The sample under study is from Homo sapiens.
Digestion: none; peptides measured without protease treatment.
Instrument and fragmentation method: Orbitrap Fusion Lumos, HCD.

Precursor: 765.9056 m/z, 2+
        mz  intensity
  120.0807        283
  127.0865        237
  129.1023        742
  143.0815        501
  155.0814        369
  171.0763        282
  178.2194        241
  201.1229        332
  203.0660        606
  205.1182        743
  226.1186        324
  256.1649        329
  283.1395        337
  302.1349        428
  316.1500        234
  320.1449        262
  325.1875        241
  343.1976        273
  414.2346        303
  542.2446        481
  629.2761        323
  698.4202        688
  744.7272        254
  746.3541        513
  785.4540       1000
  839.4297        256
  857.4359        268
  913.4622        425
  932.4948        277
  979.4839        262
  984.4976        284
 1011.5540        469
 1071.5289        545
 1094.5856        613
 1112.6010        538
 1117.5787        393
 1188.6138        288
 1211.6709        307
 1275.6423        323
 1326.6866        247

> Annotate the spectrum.
143.0815 -> b2 | 201.1229 -> int. LS | 203.0660 -> int. DS | 205.1182 -> y2 | 256.1649 -> b3 | 302.1349 -> y3-H2O | 316.1500 -> int. TVD | 320.1449 -> y3 | 325.1875 -> b4-H2O | 343.1976 -> b4 | 414.2346 -> b5 | 542.2446 -> int. PETVD | 629.2761 -> int. PETVDS | 698.4202 -> b8 | 746.3541 -> y7 | 785.4540 -> b9 | 1011.5540 -> b11 | 1094.5856 -> b12-H2O | 1112.6010 -> b12 | 1117.5787 -> y11 | 1188.6138 -> y12 | 1211.6709 -> b13 | 1275.6423 -> y13 | 1326.6866 -> b14

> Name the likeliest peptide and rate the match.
{"AALSAGKVSPETVDSV": "very high, 99%"}

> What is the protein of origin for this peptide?
3-ketoacyl-CoA thiolase, mitochondrial (ACAA2, P42765), residues 39 to 54.

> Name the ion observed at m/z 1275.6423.
The peak at m/z 1275.6423 is y13: the last 13 residues (SAGKVSPETVDSV), charge 1+.